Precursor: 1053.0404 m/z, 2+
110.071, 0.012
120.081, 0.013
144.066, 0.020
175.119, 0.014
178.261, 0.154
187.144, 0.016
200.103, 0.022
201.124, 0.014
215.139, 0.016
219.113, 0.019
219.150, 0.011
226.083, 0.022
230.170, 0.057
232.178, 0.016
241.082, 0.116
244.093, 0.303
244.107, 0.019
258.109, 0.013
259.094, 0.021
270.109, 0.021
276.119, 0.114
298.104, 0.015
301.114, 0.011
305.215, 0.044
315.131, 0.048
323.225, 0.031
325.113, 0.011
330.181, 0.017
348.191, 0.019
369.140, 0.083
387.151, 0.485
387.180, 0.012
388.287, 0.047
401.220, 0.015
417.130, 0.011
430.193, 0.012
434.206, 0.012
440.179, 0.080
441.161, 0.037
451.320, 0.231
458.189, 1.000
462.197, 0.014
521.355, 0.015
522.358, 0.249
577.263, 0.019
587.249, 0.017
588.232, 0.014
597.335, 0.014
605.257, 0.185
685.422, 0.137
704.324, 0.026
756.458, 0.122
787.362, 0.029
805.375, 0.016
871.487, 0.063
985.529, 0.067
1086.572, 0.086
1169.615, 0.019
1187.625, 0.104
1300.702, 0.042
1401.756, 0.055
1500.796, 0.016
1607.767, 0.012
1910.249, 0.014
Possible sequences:
1. [+42.0106]-TDQAFVTLTTNDAYAK[+304.2071] [99%]
Modifications: acetylation on the N-terminus and a TMTpro tag on K16 | Molecular formula: C87[13C]7H146N20[15N]2O32 | Theoretical neutral mass: 2104.0649 Da | Explained intensity: 85% | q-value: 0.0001 | Protein: Glycogenin-1 (Gyg1, Q9R062) | Location: 2-17 | Measured neutral mass: 2104.066 Da | Order taken from the database: none
Annotated peaks:
451.320  y1
522.358  y2
685.422  y3
756.458  y4
871.487  y5
985.529  y6
1086.572  y7
1187.625  y8
1300.702  y9
1401.756  y10
144.066  b1
259.094  b2
387.151  b3
458.189  b4
605.257  b5
704.324  b6
805.375  b7
1169.615  y8-H2O
241.082  b2-H2O
369.140  b3-H2O
440.179  b4-H2O
441.161  b4-NH3
587.249  b5-H2O
588.232  b5-NH3
787.362  b7-H2O
430.193  a4
577.263  a5
187.144  int(TL-CO)
200.103  int(QA)
201.124  int(VT)
215.139  int(TL)
219.113  int(AF)
244.093  int(DQ)
301.114  int(NDA)
315.131  int(DQA)
330.181  int(FVT-H2O)
348.191  int(FVT)
462.197  int(DQAF)
120.081  immonium F
305.215  tag ion

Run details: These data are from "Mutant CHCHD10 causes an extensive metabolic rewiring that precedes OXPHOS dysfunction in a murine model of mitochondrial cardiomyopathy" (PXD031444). Sample: Mus musculus. Experimental condition: material: heart. Protease: trypsin. Instrument and fragmentation method: Orbitrap Fusion Lumos, HCD.